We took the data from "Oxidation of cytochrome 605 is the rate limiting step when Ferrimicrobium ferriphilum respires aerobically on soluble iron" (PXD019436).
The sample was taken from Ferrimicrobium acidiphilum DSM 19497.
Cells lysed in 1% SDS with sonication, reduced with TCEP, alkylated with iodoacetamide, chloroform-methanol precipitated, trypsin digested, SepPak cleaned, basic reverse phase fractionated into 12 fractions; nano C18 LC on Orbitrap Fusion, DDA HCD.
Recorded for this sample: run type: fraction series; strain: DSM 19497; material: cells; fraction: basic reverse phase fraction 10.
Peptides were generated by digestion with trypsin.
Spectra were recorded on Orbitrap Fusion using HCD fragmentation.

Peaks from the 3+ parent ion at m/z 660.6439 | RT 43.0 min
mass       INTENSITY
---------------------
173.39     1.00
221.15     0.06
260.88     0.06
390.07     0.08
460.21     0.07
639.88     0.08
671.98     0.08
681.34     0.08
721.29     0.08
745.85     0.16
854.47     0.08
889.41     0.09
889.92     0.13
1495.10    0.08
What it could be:
1) TTTWEEIEGVLDHM[+15.9949]FR: 0.90
Modifications: oxidation on M14
Calculated monoisotopic mass: 1978.9095 Da
Precursor mass error: +0.2 ppm
Share of listed intensity explained: 26%
Cleavages seen: 4 of 15
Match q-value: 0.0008
Protein: SEC-C motif protein (FEAC_18260, A0A0D8FU32)
Neutral mass: 1978.910 Da
Ions assigned:
681.34	y11++
721.29	y5+
745.85	y12++
889.41	y14++
889.92	y14++ 13C